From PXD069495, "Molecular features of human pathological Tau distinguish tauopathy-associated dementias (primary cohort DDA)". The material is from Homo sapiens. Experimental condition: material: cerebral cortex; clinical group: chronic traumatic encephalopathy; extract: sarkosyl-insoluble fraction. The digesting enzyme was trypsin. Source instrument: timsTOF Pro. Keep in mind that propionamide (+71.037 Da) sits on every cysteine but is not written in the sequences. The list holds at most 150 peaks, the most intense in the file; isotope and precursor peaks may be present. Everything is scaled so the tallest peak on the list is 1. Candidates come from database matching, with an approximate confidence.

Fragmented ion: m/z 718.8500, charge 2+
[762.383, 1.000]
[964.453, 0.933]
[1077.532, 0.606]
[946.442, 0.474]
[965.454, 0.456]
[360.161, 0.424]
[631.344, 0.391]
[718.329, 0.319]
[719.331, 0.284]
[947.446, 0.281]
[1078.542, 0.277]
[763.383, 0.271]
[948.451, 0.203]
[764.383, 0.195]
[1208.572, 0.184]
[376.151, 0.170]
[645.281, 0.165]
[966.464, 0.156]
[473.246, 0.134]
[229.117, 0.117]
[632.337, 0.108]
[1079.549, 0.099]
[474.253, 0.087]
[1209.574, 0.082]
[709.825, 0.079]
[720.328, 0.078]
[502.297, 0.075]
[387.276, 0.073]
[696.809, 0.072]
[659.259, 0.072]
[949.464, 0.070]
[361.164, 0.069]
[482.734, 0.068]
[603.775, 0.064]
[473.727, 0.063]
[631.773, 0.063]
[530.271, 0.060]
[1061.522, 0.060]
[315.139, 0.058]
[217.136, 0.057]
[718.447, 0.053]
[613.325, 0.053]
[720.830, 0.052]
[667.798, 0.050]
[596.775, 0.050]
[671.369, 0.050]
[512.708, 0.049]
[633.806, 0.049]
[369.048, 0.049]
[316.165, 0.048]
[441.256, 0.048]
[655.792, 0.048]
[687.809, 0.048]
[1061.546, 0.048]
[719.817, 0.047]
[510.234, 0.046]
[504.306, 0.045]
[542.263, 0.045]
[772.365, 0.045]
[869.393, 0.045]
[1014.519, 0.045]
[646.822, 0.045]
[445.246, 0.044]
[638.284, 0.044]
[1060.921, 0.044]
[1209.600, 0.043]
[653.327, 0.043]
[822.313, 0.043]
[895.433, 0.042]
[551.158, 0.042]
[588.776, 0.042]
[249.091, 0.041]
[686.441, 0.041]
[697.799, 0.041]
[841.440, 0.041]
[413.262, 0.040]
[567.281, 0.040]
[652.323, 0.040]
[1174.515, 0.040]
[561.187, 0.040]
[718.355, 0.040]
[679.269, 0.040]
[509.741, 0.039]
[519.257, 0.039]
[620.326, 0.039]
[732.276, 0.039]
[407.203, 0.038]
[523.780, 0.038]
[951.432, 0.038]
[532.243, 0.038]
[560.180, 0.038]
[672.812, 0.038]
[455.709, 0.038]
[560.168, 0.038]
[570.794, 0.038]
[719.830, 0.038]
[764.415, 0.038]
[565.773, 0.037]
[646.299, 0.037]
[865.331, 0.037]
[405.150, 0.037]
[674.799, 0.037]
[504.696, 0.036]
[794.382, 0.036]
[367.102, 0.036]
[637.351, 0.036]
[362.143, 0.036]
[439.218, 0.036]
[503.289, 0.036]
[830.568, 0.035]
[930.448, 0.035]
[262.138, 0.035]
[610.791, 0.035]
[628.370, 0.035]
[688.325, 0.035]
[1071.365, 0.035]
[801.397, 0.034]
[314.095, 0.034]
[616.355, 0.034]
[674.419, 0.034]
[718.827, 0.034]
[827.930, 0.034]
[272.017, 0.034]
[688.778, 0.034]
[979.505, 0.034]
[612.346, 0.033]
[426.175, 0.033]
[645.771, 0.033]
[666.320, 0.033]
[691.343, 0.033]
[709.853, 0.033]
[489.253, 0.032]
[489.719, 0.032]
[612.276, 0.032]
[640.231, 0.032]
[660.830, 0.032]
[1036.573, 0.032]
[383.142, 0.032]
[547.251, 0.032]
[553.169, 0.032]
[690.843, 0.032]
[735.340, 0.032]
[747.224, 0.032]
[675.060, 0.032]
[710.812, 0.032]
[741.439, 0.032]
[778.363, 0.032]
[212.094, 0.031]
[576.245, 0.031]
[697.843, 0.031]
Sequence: DLMLWM(+15.99)EDVIR
Confidence in the match: 0.90
Close rivals: DLMLW(+15.99)MEDVIR (confidence 0.10)
PTMs: oxidation on M6
Molecular formula: C63H101N15O19S2
Monoisotopic mass: 1435.6840 Da
Precursor error: +1.0 ppm
Share of listed intensity explained: 44%
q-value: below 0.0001
Source protein: Spectrin beta chain, non-erythrocytic 1 (SPTBN1, Q01082)
Protein's organism: Homo sapiens
Measured neutral mass: 1435.685 Da
Residues whose order the peaks leave open: D1-L2, V9-R11
Peaks accounted for for the first candidate:
387.28 → y3
502.30 → y4
631.34 → y5
778.36 → y6
964.45 → y7
482.73 → y7^2+
1077.53 → y8
1208.57 → y9
229.12 → b2
360.16 → b3
473.25 → b4
613.33 → y5-18
946.44 → y7-18
473.73 → y7-18^2+
530.27 → y8-18^2+
652.32 → y10-18^2+
445.25 → a4
709.85 → precursor-18^2+
576.25 → internal LWM(+15.99)E
361.16 → b3 13C
474.25 → b4 13C
947.45 → y7-18 13C
948.45 → y7-18 13C2
965.45 → y7 13C
966.46 → y7 13C2
1078.54 → y8 13C
1079.55 → y8 13C2
1209.57 → y9 13C